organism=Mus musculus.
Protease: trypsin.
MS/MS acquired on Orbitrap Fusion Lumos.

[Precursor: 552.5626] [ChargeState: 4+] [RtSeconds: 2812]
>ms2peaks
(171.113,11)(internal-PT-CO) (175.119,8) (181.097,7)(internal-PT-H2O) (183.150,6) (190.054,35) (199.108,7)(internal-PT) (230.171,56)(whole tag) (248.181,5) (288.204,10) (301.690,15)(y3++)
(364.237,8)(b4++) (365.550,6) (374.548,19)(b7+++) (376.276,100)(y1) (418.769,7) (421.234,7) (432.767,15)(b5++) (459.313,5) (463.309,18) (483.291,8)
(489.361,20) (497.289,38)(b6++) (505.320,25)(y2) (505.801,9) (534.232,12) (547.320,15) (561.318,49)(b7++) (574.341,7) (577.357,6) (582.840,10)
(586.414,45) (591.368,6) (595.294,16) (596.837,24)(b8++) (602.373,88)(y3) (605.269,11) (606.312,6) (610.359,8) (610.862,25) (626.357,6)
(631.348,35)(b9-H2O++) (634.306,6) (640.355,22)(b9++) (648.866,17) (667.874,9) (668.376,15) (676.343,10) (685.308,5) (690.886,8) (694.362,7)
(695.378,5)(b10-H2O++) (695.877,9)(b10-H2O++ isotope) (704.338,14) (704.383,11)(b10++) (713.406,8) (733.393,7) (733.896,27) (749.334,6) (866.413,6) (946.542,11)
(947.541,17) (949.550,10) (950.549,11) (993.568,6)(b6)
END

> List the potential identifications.
(+229.16)-LRVEHEQASQPTPEK(+229.16) (confidence 99%)

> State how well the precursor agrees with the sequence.
Referenced to the computed m/z of 552.5601, the error is +4.6 ppm.